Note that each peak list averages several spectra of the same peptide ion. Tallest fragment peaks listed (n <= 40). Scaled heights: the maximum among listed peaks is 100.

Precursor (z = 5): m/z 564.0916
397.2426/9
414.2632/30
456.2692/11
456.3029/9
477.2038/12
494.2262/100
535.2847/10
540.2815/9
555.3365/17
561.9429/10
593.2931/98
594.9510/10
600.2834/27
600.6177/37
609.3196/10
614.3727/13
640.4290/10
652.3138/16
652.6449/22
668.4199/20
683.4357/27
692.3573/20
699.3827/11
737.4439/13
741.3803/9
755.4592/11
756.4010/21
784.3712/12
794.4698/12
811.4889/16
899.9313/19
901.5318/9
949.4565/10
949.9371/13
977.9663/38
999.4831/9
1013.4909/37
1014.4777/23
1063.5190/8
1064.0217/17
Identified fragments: 494.2262 y(4)+ | 593.2931 y(5)+ +V | 692.3573 y(6)+ +V | 561.9429 b(14)+++ | 899.9313 b(15)++ +D | 600.2834 b(15)+++ | 949.4565 b(16)++ +V | 977.9663 b(17)++ +G | 652.3138 b(17)+++ | 1013.4909 b(18)++ +A | 477.2038 y(4)-NH3+ | 600.6177 b(15)+++ isotope | 652.6449 b(17)+++ isotope
Possible peptides:
  KIELKPGLYMEHDEDVGAVVVGFDR: 90%
Modified residues: none | Calculated mass: 2815.4215 Da | Order not fixed by the main ion series: K1-E14, G22-R25

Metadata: The sample was obtained from Zea mays. Fragmented by CID.